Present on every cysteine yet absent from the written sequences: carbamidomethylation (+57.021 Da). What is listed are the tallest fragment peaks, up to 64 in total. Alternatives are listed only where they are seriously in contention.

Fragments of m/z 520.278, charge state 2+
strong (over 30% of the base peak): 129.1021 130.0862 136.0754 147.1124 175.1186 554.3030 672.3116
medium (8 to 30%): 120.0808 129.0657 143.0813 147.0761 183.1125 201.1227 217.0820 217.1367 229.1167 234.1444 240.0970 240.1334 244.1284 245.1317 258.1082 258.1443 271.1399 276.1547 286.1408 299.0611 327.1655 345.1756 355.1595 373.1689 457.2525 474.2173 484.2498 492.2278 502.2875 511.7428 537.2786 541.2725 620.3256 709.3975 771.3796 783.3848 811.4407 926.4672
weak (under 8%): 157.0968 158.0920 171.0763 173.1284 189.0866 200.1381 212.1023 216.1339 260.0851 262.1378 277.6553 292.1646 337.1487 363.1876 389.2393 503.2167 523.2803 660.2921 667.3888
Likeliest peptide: LDGSIPPGQR
Confidence: 99%
Cleavages seen: 7 of 9 | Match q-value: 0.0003 | Species: Mus musculus | Measured neutral mass: 1038.541 Da | Stretches of unproven order: P7-Q9
Annotation:
y1-NH3: 158.09
y1: 175.12
a2: 201.12
b2: 229.12
a3: 258.14
internal DGS: 260.09
y5 2+: 277.66
b3: 286.14
a4: 345.18
b4-H2O: 355.16
b4: 373.17
y4: 457.25
y5-NH3: 537.28
y5: 554.30
y6: 667.39
y8: 811.44
y9: 926.47

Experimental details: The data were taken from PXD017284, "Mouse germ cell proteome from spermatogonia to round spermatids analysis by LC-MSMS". Material from Mus musculus was analysed. The sample: material: male germ cells; time: round spermatids; fraction: fraction 1. Proteins were digested with trypsin. Data were collected with HCD fragmentation on Q Exactive HF.